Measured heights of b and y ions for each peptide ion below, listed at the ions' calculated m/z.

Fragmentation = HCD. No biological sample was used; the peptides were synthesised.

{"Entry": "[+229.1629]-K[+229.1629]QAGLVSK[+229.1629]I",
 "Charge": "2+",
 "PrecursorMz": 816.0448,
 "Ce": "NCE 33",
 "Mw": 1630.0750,
 "m_z": [750.497, 587.428, 576.392, 1044.661, 845.566, 1055.698, 715.487, 786.524, 916.603, 956.629, 675.460, 489.360, 1142.730, 788.544, 843.545, 528.352, 571.869],
 "abundance": [1000, 620, 430, 350, 330, 300, 290, 260, 230, 210, 190, 170, 120, 100, 100, 50, 40],
 "assignment": ["b8 2+", "b1", "y3", "y8", "y6", "b6", "b2", "b3", "y7", "b5", "y4", "y2", "b7", "y5", "b4", "b6 2+", "b7 2+"]}

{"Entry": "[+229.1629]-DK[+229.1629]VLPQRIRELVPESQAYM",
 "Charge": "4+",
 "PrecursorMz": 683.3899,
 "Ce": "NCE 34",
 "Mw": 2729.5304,
 "m_z": [783.134, 806.813, 313.122, 150.058, 711.437, 740.447, 636.072, 345.197, 565.354, 702.455, 457.807, 668.422, 861.167, 603.049, 401.265, 522.340, 351.731, 432.612, 470.306, 384.159, 648.414, 953.604, 1066.651, 1110.167, 1174.197],
 "abundance": [1000, 568, 519, 432, 370, 370, 210, 123, 123, 123, 99, 99, 86, 62, 49, 49, 37, 37, 37, 25, 25, 25, 25, 25, 12],
 "assignment": ["b16 3+", "b17 3+", "y2", "y1", "b14 3+", "b15 3+", "b12 3+", "b1", "b10 3+", "b2", "b4 2+", "b13 3+", "b18 3+", "b11 3+", "b3 2+", "b9 3+", "b2 2+", "b7 3+", "b8 3+", "y3", "b7 2+", "b12 2+", "b14 2+", "b15 2+", "b16 2+"]}

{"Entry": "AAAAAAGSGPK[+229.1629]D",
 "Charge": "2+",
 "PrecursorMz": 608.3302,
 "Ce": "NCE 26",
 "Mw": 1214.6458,
 "m_z": [789.430, 356.193, 588.355, 645.377, 860.468, 427.230, 285.156, 931.505, 732.409, 214.119, 537.293, 571.283, 466.256, 484.251, 501.775, 143.081],
 "abundance": [1000, 640, 490, 490, 480, 380, 330, 310, 290, 210, 140, 110, 100, 100, 70, 40],
 "assignment": ["y6", "b5", "y3", "y4", "y7", "b6", "b4", "y8", "y5", "b3", "y10 2+", "b8", "y8 2+", "b7", "y9 2+", "b2"]}

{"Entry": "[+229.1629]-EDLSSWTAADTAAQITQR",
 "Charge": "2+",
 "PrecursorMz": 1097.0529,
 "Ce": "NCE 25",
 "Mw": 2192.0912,
 "m_z": [474.240, 888.490, 587.324, 674.356, 359.213, 761.388, 175.119, 1305.616, 404.225, 947.467, 1074.554, 1048.515, 1145.591, 1003.517, 1246.639, 716.405, 517.309, 645.368, 1119.552, 787.442, 1190.589, 303.178, 1432.718, 1519.750, 1406.664, 1606.782, 1719.866, 1477.701],
 "abundance": [1000, 780, 340, 310, 260, 250, 220, 220, 190, 190, 180, 170, 160, 150, 140, 110, 100, 100, 100, 80, 70, 60, 40, 30, 20, 20, 20, 10],
 "assignment": ["b2", "y8", "b3", "b4", "b1", "b5", "y1", "b10", "y3", "b6", "y10", "b7", "y11", "y9", "y12", "y6", "y4", "y5", "b8", "y7", "b9", "y2", "y13", "y14", "b11", "y15", "y16", "b12"]}

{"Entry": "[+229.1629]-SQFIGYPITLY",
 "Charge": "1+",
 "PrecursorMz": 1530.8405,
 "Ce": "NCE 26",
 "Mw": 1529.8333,
 "m_z": [925.498, 705.413, 1135.635, 1349.767, 762.435, 1236.683, 592.329, 606.350, 1022.551, 445.261, 769.413],
 "abundance": [1000, 270, 240, 220, 200, 180, 100, 60, 30, 20, 20],
 "assignment": ["b6", "b4", "b8", "b10", "b5", "b9", "b3", "y5", "b7", "b2", "y6"]}